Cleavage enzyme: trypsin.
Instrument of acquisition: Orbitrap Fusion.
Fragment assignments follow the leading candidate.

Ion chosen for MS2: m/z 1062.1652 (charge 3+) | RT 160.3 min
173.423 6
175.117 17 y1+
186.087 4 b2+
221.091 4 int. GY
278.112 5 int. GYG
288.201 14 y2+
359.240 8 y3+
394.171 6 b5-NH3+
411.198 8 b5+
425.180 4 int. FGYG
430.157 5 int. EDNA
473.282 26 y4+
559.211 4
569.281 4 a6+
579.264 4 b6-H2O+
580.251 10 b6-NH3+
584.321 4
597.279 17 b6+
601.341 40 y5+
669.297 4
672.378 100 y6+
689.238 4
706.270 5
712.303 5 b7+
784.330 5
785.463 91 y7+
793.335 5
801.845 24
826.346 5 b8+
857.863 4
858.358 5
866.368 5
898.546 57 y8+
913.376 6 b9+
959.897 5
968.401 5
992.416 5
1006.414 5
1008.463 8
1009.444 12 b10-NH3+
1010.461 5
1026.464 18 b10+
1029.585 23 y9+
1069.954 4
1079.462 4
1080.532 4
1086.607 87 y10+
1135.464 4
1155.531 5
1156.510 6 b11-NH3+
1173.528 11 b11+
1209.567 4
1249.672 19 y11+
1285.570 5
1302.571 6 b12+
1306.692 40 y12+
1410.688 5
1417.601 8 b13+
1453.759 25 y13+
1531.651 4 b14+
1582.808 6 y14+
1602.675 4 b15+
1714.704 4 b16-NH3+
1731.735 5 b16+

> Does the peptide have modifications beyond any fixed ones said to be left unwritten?
No, none to report.

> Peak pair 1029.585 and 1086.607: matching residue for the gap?
Gap 57.022: glycine (G), residue mass 57.021.

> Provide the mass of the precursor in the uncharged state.
That works out to 3183.474 Da: (m/z − 1.00728) × 3.

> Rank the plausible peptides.
#1 GQGPAWDNSLFEDNAEFGYGMLLAQNAIR (0.99)